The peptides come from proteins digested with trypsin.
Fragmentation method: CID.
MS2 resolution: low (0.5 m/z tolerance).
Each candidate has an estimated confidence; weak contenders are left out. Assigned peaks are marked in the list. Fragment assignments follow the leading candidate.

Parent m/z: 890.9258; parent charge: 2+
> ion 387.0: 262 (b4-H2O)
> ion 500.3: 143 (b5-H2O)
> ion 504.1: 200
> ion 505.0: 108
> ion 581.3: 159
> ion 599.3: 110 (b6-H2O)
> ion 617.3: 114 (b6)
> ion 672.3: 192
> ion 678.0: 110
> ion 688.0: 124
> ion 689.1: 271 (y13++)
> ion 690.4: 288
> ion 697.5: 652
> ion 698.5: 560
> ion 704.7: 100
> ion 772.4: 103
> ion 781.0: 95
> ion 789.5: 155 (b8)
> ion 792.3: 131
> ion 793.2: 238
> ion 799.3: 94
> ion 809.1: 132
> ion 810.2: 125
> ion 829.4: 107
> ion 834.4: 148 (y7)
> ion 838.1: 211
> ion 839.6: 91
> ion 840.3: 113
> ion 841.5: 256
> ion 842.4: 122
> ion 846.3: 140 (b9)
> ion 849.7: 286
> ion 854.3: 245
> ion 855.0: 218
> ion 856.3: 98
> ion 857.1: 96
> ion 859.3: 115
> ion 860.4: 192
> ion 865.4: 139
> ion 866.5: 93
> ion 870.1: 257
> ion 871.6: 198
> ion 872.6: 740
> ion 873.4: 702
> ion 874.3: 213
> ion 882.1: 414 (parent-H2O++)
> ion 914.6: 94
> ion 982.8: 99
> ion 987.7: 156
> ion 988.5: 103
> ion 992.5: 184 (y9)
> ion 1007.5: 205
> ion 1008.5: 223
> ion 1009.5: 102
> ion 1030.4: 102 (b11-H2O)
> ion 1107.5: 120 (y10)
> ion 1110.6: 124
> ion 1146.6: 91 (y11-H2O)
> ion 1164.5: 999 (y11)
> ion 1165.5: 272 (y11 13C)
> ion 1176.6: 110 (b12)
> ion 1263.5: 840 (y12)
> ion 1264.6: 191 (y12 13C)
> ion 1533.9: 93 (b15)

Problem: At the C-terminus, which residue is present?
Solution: The residue is lysine (K).

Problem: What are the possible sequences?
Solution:
1. DSTTIVGDGTTQEEVTK | 99%

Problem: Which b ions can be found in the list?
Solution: b6, b8, b9, b12 and b15.

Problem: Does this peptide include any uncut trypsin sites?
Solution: It has none.